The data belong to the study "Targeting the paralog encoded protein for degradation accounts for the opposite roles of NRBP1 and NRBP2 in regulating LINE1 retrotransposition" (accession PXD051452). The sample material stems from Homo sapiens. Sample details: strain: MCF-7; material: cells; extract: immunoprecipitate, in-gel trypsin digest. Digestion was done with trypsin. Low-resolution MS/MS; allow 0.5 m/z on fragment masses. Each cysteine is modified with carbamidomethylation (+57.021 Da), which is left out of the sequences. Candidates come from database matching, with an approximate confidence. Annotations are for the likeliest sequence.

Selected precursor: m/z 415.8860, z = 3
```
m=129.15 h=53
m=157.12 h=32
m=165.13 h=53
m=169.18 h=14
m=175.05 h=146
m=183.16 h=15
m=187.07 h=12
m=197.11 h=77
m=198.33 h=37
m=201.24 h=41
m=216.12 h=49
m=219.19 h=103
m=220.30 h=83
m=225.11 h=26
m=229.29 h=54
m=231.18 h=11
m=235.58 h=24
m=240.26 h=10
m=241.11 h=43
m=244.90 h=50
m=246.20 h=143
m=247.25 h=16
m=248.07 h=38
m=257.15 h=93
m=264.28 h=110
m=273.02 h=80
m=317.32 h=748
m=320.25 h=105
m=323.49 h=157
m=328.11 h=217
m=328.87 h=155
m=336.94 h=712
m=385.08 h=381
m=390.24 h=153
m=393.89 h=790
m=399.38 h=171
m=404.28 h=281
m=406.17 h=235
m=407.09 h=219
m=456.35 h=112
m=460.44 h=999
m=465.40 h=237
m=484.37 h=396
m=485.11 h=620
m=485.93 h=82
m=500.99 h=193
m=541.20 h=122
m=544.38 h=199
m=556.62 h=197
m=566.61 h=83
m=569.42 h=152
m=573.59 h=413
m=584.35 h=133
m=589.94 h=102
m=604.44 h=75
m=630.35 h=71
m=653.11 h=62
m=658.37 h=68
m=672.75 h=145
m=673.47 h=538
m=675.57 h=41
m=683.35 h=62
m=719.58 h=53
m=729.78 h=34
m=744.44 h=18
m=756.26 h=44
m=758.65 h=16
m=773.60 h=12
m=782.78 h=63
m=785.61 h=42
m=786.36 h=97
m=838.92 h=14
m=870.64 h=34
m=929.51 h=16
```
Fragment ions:
m/z 175.05: y1 +R
m/z 246.20: y2 +A
m/z 317.32: y3 +A
m/z 460.44: y4 +E(+14.02)
m/z 573.59: y5 +L
m/z 773.60: y7 +AE
m/z 216.12: b2 +SK
m/z 544.38: b5 +EQA
m/z 273.02: b5 2+
m/z 673.47: b6 +E
m/z 336.94: b6 2+
m/z 786.36: b7 +L
m/z 393.89: b7 2+
m/z 929.51: b8 +E(+14.02)
m/z 465.40: b8 2+
m/z 500.99: b9 2+ +A
m/z 157.12: y1-H2O
m/z 229.29: y2-NH3
m/z 385.08: b7-H2O 2+
m/z 456.35: b4-NH3 or b8-H2O 2+
Potential peptides:
* SKEQAELE(+14.02)AAR (90%)
Molecular formula: C51H88N16O20 | Theoretical neutral mass: 1244.6361 Da | Precursor error: +0.1 ppm | Share of listed intensity explained: 53% | Bonds covered: 8 of 10 | Taxon: Homo sapiens | Precursor neutral mass: 1244.636 Da